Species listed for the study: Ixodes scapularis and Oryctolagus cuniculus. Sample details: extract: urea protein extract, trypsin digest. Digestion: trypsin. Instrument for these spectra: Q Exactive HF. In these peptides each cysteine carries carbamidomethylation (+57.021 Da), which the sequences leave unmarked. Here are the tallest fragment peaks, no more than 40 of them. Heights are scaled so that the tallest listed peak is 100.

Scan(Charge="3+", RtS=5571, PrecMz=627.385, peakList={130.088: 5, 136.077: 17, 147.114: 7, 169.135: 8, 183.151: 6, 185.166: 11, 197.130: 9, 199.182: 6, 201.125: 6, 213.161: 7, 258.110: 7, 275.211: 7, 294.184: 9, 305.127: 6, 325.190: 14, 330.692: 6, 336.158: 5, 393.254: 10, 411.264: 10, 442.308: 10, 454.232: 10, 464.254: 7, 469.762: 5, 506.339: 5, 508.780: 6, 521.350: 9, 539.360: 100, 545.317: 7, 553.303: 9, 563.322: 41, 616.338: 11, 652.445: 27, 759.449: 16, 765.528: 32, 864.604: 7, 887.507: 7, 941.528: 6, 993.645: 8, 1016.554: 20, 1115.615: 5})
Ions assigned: {"147.114": "y1", "442.308": "y4", "539.360": "y5", "652.445": "y6", "765.528": "y7", "864.604": "y8", "993.645": "y9", "464.254": "b4", "563.322": "b5", "330.692": "b6^2", "759.449": "b7", "887.507": "b8", "1016.554": "b9", "508.780": "b9^2", "1115.615": "b10", "130.088": "y1-NH3", "545.317": "b5-H2O", "169.135": "internal-VP-CO", "185.166": "internal-VI-CO", "197.130": "internal-VP", "213.161": "internal-VI", "258.110": "internal-QE", "294.184": "internal-PPV", "325.190": "internal-PVQ", "336.158": "internal-TAY", "393.254": "internal-PPVV", "454.232": "internal-PVQE", "553.303": "internal-PVQEV", "136.077": "immonium Y"}
ID: KTAYVPVQEVILPPVVK (0.99)
Mods: none | Elemental formula: C90H150N20O23 | Calculated mass: 1879.1183 Da | Matched intensity: 85% | Cleavages seen: 11 of 16 | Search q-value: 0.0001 | Organism: Ixodes scapularis | Neutral mass: 1879.133 Da | Residues the ladder does not order: K1-Y4, P14-V16